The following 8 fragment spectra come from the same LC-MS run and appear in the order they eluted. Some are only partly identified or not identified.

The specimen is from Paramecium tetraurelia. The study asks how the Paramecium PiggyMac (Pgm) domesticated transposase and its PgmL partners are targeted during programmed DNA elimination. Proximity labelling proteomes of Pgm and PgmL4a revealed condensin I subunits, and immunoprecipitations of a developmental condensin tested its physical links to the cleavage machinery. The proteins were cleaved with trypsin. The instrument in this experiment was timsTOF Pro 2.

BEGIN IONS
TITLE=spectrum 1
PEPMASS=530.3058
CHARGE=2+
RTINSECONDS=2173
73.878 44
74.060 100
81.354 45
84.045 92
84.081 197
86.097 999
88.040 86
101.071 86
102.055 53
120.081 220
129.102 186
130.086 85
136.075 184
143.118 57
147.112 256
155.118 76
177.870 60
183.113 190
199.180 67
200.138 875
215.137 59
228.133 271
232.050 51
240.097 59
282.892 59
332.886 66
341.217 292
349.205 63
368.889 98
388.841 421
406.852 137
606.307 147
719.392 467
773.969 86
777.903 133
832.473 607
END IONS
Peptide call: NLLLEQTTK
Posterior probability: 90%
Modifications: none | Monoisotopic mass: 1058.5972 Da | Precursor error: -0.1 ppm | Cleavages seen: 5 of 8 | From protein: SKI-interacting protein SKIP SNW domain-containing protein (GSPATT00038119001, A0CFW0)
Marked peaks:
y1 +K	147.112
y3 +TT	349.205
y5 +EQ	606.307
y6 +L	719.392
y7 +L	832.473
b2 +NL	228.133
b3 +L	341.217
y1-18	129.102
y1-17	130.086
a2	200.138
immonium T	74.060
immonium E-18	84.045
immonium K-17	84.081
immonium L/I	86.097
immonium Q	101.071
immonium E	102.055

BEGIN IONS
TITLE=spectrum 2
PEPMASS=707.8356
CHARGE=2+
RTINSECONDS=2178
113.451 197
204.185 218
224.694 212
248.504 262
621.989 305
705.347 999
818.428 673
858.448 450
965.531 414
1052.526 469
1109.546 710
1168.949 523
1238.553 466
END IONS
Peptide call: ASM(ox)GSFLSSEQVR
Posterior probability: 90%
Modifications: oxidation on M3 | Monoisotopic mass: 1413.6558 Da | Precursor error: +0.6 ppm | Cleavages seen: 4 of 12
Marked peaks:
y6	705.347
y7 +L	818.428
y9 +SF	1052.526
y10 +G	1109.546

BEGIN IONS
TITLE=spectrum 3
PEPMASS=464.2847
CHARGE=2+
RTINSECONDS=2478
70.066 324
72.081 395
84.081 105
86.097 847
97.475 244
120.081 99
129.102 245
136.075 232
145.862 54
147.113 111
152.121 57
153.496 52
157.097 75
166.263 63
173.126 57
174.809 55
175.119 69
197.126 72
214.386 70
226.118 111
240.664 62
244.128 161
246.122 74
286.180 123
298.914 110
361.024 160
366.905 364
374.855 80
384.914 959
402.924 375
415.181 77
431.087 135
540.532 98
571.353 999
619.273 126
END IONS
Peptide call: VGSIPLSVR
Posterior probability: 45%
Also possible: other, 55%
Marked peaks:
y1 +R	175.119
y5	571.353
y5^2+	286.180
b2 +VG	157.097
b3 +S	244.128
b3-18	226.118
a2	129.102
immonium P	70.066
immonium V	72.081
immonium L/I	86.097

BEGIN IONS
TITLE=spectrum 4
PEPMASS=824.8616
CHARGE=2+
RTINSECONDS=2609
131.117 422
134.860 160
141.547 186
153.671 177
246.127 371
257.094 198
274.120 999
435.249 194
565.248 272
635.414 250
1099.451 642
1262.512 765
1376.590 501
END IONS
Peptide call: IC(cam)LYNYEQDSSEK
Posterior probability: 90%
Modifications: carbamidomethylation on C2 | Monoisotopic mass: 1647.7087 Da | Precursor error: -0.0 ppm | Cleavages seen: 4 of 12 | From protein: B box-type domain-containing protein (GSPATT00028657001, A0BGF5)
Marked peaks:
y5	565.248
y9	1099.451
y10 +Y	1262.512
b2 +IC(cam)	274.120
a2	246.127

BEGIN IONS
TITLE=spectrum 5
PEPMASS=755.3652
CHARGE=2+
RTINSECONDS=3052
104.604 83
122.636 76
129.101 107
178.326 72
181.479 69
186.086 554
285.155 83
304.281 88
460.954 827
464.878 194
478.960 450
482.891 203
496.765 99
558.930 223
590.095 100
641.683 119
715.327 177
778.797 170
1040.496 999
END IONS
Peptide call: GQVGQPLDYEEFK
Posterior probability: 90%
Modifications: none | Monoisotopic mass: 1508.7147 Da | Precursor error: +0.7 ppm | Cleavages seen: 4 of 12 | From protein: Replication protein A subunit (GSPATT00011502001, A0CYN4)
Marked peaks:
y5	715.327
y8 +PLD	1040.496
b2 +GQ	186.086
b3 +V	285.155
y1-18	129.101

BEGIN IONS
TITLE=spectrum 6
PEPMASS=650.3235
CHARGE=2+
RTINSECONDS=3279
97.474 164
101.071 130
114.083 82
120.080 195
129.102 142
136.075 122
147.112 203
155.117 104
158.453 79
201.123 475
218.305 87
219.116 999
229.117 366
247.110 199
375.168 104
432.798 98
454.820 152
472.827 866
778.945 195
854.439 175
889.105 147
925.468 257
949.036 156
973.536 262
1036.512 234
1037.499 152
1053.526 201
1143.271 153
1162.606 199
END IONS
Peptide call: M(ox)VQAFENFGIK
Posterior probability: 90%
Modifications: oxidation on M1 | Monoisotopic mass: 1298.6329 Da | Precursor error: -0.4 ppm | Cleavages seen: 4 of 10 | From protein: Phosphagen kinase C-terminal domain-containing protein (GSPATT00017123001, A0DI85)
Marked peaks:
y1 +K	147.112
y7	854.439
y8 +A	925.468
y9 +Q	1053.526
b2 +M(ox)V	247.110
b3 +Q	375.168
y1-18	129.102
y9-17	1036.512
a2	219.116
immonium Q	101.071
immonium F	120.080

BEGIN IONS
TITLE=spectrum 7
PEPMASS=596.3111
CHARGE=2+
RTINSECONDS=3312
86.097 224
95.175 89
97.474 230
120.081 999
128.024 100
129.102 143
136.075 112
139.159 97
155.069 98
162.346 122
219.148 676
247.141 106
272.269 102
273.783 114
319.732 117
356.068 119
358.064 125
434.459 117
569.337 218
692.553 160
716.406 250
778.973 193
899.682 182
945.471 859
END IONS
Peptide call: FVNDFSPIPR
Posterior probability: 55%
Also possible: other, 45%
Marked peaks:
y5	569.337
y6 +F	716.406
y8 +ND	945.471
b2 +FV	247.141
a2	219.148
immonium L/I	86.097
immonium F	120.081

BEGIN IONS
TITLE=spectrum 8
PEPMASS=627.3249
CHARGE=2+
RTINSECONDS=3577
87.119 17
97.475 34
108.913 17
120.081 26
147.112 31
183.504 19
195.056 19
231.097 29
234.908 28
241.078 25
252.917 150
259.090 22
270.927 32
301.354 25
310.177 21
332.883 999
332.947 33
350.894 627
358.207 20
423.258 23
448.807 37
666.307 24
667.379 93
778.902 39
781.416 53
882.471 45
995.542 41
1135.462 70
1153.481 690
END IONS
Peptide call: EELTNPFLYK
Posterior probability: 90%
Modifications: none | Monoisotopic mass: 1252.6340 Da | Precursor error: +1.0 ppm | Cleavages seen: 7 of 9 | From protein: CCHC-type domain-containing protein (GSPATT00001483001, A0CWW3)
Marked peaks:
y1 +K	147.112
y2 +Y	310.177
y3 +L	423.258
y5 +PF	667.379
y6 +N	781.416
y7 +T	882.471
y8 +L	995.542
b2 +EE	259.090
b2-18	241.078
b6-18	666.307
a2	231.097
immonium F	120.081